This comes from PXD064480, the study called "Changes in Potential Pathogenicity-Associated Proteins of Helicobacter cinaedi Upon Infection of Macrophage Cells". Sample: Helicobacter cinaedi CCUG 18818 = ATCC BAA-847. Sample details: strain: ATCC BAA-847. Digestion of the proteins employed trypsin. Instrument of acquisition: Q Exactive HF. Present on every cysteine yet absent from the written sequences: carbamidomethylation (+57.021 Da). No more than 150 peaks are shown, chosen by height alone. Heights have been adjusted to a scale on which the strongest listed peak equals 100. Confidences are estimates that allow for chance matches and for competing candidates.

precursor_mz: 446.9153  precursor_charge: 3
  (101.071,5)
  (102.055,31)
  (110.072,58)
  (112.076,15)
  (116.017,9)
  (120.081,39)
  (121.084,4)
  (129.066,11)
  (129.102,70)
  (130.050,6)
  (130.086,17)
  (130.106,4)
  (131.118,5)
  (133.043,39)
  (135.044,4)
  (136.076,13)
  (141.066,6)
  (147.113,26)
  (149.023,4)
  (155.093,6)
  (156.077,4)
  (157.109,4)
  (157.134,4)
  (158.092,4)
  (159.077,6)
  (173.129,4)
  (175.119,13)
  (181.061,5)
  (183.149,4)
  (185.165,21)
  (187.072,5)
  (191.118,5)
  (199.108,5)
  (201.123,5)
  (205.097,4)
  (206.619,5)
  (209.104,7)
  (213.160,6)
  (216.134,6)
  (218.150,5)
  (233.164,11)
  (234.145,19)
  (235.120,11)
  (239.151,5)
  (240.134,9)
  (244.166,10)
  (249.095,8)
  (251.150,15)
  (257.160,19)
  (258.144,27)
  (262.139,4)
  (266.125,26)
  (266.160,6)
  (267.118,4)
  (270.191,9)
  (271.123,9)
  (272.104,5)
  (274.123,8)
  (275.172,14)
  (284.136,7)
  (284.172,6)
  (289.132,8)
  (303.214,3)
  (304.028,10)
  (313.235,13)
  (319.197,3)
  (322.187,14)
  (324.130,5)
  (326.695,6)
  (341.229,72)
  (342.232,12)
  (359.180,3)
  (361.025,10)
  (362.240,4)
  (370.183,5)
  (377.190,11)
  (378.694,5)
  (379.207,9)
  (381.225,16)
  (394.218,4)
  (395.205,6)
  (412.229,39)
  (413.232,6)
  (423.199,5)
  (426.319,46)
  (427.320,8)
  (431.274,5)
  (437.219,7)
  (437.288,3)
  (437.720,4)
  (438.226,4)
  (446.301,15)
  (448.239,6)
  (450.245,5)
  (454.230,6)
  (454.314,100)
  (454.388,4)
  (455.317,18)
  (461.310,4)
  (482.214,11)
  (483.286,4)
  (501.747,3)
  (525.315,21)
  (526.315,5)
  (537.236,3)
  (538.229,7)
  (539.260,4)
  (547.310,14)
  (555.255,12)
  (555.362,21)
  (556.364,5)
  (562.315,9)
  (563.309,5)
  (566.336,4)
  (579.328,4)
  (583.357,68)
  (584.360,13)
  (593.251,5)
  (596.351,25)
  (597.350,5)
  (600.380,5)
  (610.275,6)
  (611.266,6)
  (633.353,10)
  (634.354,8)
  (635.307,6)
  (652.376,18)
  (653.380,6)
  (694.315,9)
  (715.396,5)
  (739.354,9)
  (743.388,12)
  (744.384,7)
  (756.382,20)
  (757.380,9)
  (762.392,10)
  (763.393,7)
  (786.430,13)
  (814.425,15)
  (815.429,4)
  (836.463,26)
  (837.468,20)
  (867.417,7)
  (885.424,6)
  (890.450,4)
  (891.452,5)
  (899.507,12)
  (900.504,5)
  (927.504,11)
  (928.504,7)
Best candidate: RLALECALHQK
How sure: firm, 99%
Also possible: nothing close
Mods: only the fixed ones
Formula: C57H99N19O16S
Explained intensity: 56%
Backbone bonds with an ion: 9 of 10
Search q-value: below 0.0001
Protein: Large ribosomal subunit protein uL4 (rplD, A0AAI8MM50)
Residues: 106-116
Observed mass: 1337.724 Da
Order not fixed by the main ion series: R1-L2
Annotation: 101.071 (immonium Q); 102.055 (immonium E); 110.072 (immonium H); 129.102 (y1-H2O); 130.086 (y1-NH3); 130.106 (y1-H2O isotope); 133.043 (immonium C(cam)); 147.113 (y1); 206.619 (y3++); 257.160 (y2-H2O); 258.144 (y2-NH3); 270.191 (b2); 275.172 (y2); 313.235 (a3); 322.187 (int(ALH)); 341.229 (b3); 342.232 (b3 isotope); 370.183 (y6-NH3++); 378.694 (y6++); 379.207 (int(LHQ)); 394.218 (y3-H2O); 395.205 (y3-NH3); 412.229 (y3); 413.232 (y3 isotope); 426.319 (a4); 427.320 (a4 isotope); 437.288 (b4-NH3); 450.245 (int(ALHQ)); 454.314 (b4); 455.317 (b4 isotope); 525.315 (y4); 526.315 (y4 isotope); 555.362 (a5); 556.364 (a5 isotope); 579.328 (y5-NH3); 583.357 (b5); 584.360 (b5 isotope); 596.351 (y5); 597.350 (y5 isotope); 715.396 (a6); 739.354 (y6-NH3); 743.388 (b6); 756.382 (y6); 757.380 (y6 isotope); 786.430 (a7); 814.425 (b7); 815.429 (b7 isotope); 867.417 (y7-H2O); 885.424 (y7); 899.507 (a8); 900.504 (a8 isotope); 927.504 (b8); 928.504 (b8 isotope)